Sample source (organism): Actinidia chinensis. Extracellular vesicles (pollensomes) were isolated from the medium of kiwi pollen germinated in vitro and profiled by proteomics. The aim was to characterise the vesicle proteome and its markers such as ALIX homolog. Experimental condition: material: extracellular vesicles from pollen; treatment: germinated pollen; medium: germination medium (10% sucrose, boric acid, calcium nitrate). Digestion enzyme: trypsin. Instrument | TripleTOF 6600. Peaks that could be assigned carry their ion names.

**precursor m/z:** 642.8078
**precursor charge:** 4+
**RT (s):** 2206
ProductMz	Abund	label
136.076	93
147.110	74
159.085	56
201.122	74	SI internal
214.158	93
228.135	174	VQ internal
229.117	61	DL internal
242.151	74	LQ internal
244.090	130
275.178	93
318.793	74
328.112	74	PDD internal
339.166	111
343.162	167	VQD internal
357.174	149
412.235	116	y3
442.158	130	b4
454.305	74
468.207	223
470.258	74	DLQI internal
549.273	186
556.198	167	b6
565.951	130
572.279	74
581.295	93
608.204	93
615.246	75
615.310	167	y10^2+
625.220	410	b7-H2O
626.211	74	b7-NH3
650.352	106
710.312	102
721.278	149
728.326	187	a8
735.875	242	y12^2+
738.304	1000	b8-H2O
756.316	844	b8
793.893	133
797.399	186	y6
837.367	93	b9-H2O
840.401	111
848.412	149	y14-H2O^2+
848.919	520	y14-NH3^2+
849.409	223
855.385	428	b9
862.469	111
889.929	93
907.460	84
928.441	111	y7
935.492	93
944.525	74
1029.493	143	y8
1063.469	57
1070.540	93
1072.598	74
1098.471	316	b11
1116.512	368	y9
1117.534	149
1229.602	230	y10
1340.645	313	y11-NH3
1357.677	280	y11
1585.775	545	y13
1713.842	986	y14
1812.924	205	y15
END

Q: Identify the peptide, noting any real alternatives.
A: NPDDGGSIVQDLQISTMFTHHQK - probable; or PNDDGGSIVQDLQISTMFTHHQK - outside chance

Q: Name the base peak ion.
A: What appears at m/z 738.304 is b8-H2O, namely the first 8 residues (NPDDGGSI), charge 1+ after loss of water.

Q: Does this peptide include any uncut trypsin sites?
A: The peptide contains none.